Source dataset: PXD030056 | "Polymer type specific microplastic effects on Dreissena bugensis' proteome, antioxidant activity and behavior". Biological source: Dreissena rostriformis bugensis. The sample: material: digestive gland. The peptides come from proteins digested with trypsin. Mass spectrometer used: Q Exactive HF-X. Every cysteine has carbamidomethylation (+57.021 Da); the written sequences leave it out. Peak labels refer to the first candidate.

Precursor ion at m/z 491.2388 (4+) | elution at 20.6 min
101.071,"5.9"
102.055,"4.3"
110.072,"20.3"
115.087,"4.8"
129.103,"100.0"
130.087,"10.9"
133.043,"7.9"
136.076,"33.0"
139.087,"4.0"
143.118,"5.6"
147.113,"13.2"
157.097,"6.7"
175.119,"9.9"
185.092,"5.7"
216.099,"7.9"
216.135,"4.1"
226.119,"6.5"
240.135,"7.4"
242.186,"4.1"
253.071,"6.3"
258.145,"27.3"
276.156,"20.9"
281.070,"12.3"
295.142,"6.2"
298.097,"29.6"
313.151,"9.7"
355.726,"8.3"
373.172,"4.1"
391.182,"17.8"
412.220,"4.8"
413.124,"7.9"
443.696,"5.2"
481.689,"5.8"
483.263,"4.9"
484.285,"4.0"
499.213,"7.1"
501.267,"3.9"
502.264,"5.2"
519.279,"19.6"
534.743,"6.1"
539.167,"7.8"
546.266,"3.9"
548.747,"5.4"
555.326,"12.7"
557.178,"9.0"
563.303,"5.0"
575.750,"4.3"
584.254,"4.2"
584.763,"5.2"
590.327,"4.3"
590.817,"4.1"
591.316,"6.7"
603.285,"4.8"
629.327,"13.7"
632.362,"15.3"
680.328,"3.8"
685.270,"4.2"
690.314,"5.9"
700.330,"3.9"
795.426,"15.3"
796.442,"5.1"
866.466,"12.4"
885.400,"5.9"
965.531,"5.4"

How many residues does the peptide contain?
Peptide length = 17 residues.

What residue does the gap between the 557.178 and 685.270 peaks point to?
They sit 128.092 apart, and that matches lysine (K) (residue mass 128.095).

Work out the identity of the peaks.
immonium Q = 101.071, immonium E = 102.055, immonium H = 110.072, y(1)-18 = 129.103, y(1)-17 = 130.087, a(1) = 133.043, immonium Y = 136.076, y(1) = 147.113, int(PS-28) = 157.097, int(PS) = 185.092, int(SQ) = 216.099, int(SK) = 216.135, int(LK) = 242.186, y(2)-18 = 258.145, y(2) = 276.156, int(PSQ-18) = 295.142, b(2) = 298.097, int(PSQ) = 313.151, y(3)-18 = 373.172, y(3) = 391.182, int(PSQV) = 412.220, b(3) = 413.124, b(9)^2 = 499.213, y(4)-18 = 501.267, y(4) = 519.279, b(5)-18 = 539.167, b(10)^2 = 548.747, b(5) = 557.178, b(11)-17^2 = 575.750, y(10)^2 = 590.817, y(5) = 632.362, b(6) = 685.270, y(6) = 795.426, y(7) = 866.466, y(8) = 965.531

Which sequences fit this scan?
  CHDGSKPSQVAYLKDEK [firm, 99%]

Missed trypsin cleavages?
1, after K14.

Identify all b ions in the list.
b2, b3, b5, b6, b9 and b10.

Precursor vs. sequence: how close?
The calculated m/z is 491.2401, so the error is -2.6 ppm.